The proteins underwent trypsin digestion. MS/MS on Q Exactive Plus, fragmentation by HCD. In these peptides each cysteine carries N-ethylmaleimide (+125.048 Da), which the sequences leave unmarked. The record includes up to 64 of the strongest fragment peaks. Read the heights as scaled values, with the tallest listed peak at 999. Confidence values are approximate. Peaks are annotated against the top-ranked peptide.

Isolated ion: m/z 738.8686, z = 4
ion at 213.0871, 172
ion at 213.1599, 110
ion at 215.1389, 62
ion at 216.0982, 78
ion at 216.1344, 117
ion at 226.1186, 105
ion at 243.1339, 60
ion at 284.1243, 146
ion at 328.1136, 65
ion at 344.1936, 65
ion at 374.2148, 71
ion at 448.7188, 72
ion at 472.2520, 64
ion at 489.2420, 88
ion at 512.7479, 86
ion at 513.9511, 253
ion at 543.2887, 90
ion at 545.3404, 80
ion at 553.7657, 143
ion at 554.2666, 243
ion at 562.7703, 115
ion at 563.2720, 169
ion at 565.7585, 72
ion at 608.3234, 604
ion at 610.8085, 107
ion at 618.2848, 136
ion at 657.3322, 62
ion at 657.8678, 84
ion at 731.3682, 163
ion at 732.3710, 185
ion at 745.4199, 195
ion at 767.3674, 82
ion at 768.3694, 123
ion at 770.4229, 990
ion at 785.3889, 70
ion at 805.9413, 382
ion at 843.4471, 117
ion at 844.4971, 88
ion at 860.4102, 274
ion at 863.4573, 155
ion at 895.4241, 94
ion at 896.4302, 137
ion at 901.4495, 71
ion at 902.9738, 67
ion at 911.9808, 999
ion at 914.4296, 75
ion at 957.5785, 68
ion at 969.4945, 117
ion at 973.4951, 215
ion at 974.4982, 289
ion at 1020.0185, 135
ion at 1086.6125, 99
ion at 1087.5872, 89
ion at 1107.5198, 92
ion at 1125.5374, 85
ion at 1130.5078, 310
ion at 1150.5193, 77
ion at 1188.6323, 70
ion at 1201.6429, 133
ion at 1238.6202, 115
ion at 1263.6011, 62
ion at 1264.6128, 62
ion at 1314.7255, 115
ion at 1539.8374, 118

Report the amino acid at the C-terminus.
R, that is, arginine.

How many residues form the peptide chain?
The peptide has 26 residues.

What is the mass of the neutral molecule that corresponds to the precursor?
M = (m/z − 1.00728) × 4 = 2951.445 Da.

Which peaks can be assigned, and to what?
{"545.3404": "y4", "745.4199": "y6", "844.4971": "y7", "957.5785": "y8", "1086.6125": "y9", "1201.6429": "y10", "1314.7255": "y11", "657.8678": "y11²⁺", "1539.8374": "y13", "770.4229": "y13²⁺", "513.9511": "y13³⁺", "805.9413": "y14²⁺", "863.4573": "y15²⁺", "911.9808": "y16²⁺", "608.3234": "y16³⁺", "969.4945": "y17²⁺", "1020.0185": "y18²⁺", "216.1344": "b2", "344.1936": "b3", "472.2520": "b4", "543.2887": "b5", "657.3322": "b6", "785.3889": "b7", "914.4296": "b8", "1130.5078": "b10", "565.7585": "b10²⁺", "902.9738": "y16-H2O²⁺", "768.3694": "b7-NH3", "896.4302": "b8-H2O", "448.7188": "b8-H2O²⁺", "213.0871": "internal DP", "213.1599": "internal LV", "215.1389": "internal EL-CO", "226.1186": "internal PQ", "243.1339": "internal EL", "284.1243": "internal PDA", "328.1136": "internal DPD"}

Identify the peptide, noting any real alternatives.
1. SKQQANQETDPDAPQLDELVAEKLER (firm, 99%)

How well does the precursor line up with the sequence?
The theoretical value, m/z 738.8691, yields a relative error of -0.7 ppm.